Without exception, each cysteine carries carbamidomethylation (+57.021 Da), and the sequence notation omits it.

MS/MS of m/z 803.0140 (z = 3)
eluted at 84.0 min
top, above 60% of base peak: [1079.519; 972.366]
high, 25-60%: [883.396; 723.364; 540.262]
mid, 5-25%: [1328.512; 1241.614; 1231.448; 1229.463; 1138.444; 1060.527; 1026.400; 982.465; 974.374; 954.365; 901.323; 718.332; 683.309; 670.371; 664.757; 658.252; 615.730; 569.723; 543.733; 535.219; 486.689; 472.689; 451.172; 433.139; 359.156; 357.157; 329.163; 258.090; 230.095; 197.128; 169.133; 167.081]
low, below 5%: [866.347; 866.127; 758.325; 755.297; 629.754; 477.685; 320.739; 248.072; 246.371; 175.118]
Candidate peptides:
1) SCLHCQDAPCVPVCPTGASYK (almost certain)
Molecular formula: C99H155N29O33S4; Precursor error: -1.0 ppm; Share of listed intensity explained: 71%; Cleavages seen: 10 of 20; From protein: DMSO reductase chain B (dmsB1, O67279); Position in protein: 72-92; Protein's organism: Aquifex aeolicus; Measured neutral mass: 2406.020 Da; Order not shown by the fragments: S1-C2, L3-C5, Q6-D7, P15-K21
Peak identities: 169.13 int(VP-CO) | 197.13 int(VP) | 230.10 int(PC-CO) | 248.07 b2 | 258.09 int(PC) | 357.16 int(PCV) | 451.17 b7(2+) | 477.69 b8-H2O(2+) | 486.69 b8(2+) | 535.22 b9(2+) | 540.26 y10(2+) | 658.25 b5 | 664.76 b11(2+) | 718.33 y13(2+) | 723.36 y7 | 883.40 y8 | 901.32 b7 | 954.37 b8-H2O | 972.37 b8 | 982.47 y9 | 1079.52 y10 | 1229.46 b10 | 1328.51 b11

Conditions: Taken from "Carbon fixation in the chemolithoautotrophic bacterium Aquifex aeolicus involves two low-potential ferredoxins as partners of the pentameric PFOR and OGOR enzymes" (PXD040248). The sample originates from Aquifex aeolicus. Experimental condition: strain: VF5; material: cells; medium: SME mineral medium with thiosulfate under H2/CO2; time: late exponential phase; extract: total protein extract (5% SDS), S-Trap digestion. The protein sample was treated with trypsin for digestion. Instrument: Q Exactive; fragmentation: HCD.